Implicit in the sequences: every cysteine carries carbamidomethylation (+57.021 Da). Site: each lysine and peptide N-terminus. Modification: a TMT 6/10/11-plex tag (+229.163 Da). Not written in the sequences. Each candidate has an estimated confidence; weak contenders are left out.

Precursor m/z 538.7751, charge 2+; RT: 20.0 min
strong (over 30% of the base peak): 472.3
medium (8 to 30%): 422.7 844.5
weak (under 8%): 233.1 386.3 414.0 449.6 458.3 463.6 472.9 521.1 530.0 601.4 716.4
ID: GVTNDQVD
Posterior probability: 99%
Monoisotopic mass: 1075.5349 Da | Mass error: +0.7 ppm | Explained intensity: 25% | Protein: RNA 3'-terminal phosphate cyclase-like protein (RCL1, Q9Y2P8) | Location: 119-126 | Species: Homo sapiens
Marked peaks: 233.1 y2, 386.3 b2, 458.3 y4-H2O, 530.0 precursor-H2O²⁺, 601.4 b4, 716.4 b5, 844.5 b6

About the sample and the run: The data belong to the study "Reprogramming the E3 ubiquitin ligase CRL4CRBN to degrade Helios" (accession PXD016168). Sample source (organism): Homo sapiens. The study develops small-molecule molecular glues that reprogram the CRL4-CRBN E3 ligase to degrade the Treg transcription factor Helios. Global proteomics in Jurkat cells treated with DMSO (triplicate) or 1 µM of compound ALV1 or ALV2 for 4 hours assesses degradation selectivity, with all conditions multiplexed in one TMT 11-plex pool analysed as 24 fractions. Recorded for this sample: run type: fraction series; strain: Jurkat; material: cells; health: T-cell acute lymphoblastic leukemia cell line; time: 4 hours; tmt channels: vehicle (DMSO) x3, ALV1 1 µM, ALV2 1 µM; fraction: 15. For digestion, trypsin was used. Spectra from Orbitrap Fusion Lumos, fragmentation method CID. Expect fragment mass errors of up to 0.5 m/z.